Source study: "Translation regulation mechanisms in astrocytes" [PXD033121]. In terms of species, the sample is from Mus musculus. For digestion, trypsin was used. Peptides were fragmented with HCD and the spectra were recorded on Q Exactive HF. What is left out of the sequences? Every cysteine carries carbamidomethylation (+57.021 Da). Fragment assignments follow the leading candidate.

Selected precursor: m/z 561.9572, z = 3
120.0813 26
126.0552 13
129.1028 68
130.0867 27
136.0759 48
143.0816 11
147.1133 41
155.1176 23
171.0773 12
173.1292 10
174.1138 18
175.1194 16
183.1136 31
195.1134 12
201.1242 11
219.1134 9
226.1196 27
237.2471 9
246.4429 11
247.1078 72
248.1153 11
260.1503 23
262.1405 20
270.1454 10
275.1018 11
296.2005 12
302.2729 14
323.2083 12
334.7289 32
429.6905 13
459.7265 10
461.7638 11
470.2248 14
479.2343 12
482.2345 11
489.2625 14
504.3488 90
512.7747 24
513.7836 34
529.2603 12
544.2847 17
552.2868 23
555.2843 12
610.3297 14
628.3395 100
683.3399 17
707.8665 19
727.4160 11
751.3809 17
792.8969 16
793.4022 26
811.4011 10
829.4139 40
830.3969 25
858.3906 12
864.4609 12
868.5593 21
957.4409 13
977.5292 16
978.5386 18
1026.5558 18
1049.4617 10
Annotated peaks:
  147.1133 y1
  628.3395 y7
  727.4160 y8
  864.4609 y9
  707.8665 y14^2+
  751.3809 y15^2+
  183.1136 b2
  270.1454 b3
  683.3399 b7
  479.2343 b9^2+
  129.1028 y1-18
  130.0867 y1-17
  470.2248 b9-18^2+
  155.1176 a2
  482.2345 PGGGNV internal
Suggested sequence: [Delta:H(2)C(2)]-VGSLDNAHHVPGGGNVK
Estimated confidence: 35%